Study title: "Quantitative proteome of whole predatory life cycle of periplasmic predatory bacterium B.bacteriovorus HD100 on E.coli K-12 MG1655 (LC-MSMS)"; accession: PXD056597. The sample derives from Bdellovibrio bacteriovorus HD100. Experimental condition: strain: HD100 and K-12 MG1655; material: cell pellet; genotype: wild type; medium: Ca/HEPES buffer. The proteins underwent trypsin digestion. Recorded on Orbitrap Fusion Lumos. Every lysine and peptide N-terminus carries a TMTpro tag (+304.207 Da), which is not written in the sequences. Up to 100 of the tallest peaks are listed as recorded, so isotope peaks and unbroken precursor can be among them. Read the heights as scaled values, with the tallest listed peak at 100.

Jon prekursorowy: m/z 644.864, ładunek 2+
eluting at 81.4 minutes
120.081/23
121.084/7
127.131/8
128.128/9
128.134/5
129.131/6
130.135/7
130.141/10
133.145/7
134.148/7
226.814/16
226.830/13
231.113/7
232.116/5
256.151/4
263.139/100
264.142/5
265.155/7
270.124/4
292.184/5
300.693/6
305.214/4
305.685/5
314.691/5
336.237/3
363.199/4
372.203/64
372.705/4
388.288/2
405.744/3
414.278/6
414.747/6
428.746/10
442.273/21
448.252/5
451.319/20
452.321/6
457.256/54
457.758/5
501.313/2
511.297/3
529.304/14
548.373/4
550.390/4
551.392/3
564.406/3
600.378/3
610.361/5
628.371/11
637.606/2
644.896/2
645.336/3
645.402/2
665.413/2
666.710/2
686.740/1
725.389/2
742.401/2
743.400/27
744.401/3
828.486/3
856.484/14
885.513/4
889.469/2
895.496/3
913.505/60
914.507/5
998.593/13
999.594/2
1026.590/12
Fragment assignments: 263.139 -> y(2), 442.273 -> b(1), 529.304 -> b(2), 628.371 -> b(3), 743.400 -> b(4), 372.203 -> b(4)++, 856.484 -> b(5), 428.746 -> b(5)++, 913.505 -> b(6), 457.256 -> b(6)++, 1026.590 -> b(7), 511.297 -> b(2)-H2O, 610.361 -> b(3)-H2O, 725.389 -> b(4)-H2O, 363.199 -> b(4)-H2O++, 895.496 -> b(6)-H2O, 448.252 -> b(6)-H2O++, 414.278 -> a(1), 501.313 -> a(2), 600.378 -> a(3), 828.486 -> a(5), 885.513 -> a(6), 998.593 -> a(7), 120.081 -> F immonium, 305.214 -> whole tag, 127.131 -> reporter ion, 128.128 -> reporter ion, 128.134 -> reporter ion, 129.131 -> reporter ion, 130.135 -> reporter ion, 130.141 -> reporter ion, 133.145 -> reporter ion, 134.148 -> reporter ion, 264.142 -> y(2) isotope, 372.705 -> b(4)++ isotope, 457.758 -> b(6)++ isotope, 744.401 -> b(4) isotope, 914.507 -> b(6) isotope, 999.594 -> a(7) isotope
Sequences that fit:
1) HSVDLGIPF: 99%
Modified residues: only the fixed ones
Elemental formula: C54[13C]7H94N12[15N]2O16
Calculated monoisotopic mass: 1287.7148 Da
Share of listed intensity explained: 78%
Protein match: Transporter (Bd3770, Q6MGZ4)
Location: 267-275
Measured neutral mass: 1287.713 Da
Residues whose order the peaks leave open: P8-F9